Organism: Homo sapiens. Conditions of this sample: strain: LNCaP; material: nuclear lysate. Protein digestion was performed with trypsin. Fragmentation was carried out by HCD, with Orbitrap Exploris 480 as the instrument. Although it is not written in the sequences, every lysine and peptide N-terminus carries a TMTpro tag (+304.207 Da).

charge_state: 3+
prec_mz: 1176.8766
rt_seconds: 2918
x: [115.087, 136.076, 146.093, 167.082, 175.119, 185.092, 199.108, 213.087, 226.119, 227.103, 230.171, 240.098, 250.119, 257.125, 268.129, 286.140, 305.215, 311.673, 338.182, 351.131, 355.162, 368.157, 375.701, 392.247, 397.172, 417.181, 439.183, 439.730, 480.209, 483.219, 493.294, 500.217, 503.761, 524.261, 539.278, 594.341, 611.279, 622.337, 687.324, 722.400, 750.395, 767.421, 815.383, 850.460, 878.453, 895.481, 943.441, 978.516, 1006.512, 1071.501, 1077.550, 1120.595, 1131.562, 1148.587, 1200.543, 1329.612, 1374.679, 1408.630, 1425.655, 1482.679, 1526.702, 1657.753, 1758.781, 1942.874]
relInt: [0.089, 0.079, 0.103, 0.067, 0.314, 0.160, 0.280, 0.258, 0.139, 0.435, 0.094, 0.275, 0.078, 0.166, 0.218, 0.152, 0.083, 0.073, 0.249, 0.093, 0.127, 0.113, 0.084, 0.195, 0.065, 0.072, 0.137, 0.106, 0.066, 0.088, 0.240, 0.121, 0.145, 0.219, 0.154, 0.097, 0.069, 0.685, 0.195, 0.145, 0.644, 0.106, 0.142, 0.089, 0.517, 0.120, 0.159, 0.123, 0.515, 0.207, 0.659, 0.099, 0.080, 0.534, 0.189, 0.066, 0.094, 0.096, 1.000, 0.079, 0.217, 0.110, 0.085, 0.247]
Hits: {"STEQQQAAPEPDPSTMTPQEQQQYWYR": 0.99}
Formula: C146[13C]7H227N39[15N]2O53S
Share of listed intensity explained: 85%
Source protein: YLP motif-containing protein 1 (YLPM1, P49750)
Taxon: Homo sapiens
Measured neutral mass: 3527.608 Da
Order not shown by the fragments: P9-E10, P11-D12, P13-S14, P18-Q19
Fragment ions: 175.119 = y1; 338.182 = y2; 524.261 = y3; 687.324 = y4; 815.383 = y5; 943.441 = y6; 1071.501 = y7; 1200.543 = y8; 1425.655 = y10; 1526.702 = y11; 1657.753 = y12; 1758.781 = y13; 1942.874 = y15; 392.247 = b1; 493.294 = b2; 622.337 = b3; 750.395 = b4; 878.453 = b5; 1006.512 = b6; 1077.550 = b7; 1148.587 = b8; 1374.679 = b10; 1408.630 = y10-NH3; 1131.562 = b8-NH3; 594.341 = a3; 722.400 = a4; 850.460 = a5; 978.516 = a6; 1120.595 = a8; 167.082 = internal PS-H2O; 185.092 = internal PS; 199.108 = internal TP; 213.087 = internal PD; 226.119 = internal PQ; 227.103 = internal PE; 257.125 = internal QQ; 268.129 = internal PST-H2O; 286.140 = internal PST; 355.162 = internal PQE; 397.172 = internal PDPS; 417.181 = internal PSTM; 439.183 = internal PEPD; 483.219 = internal PQEQ; 611.279 = internal PQEQQ; 136.076 = Y immonium; 305.215 = cleaved tag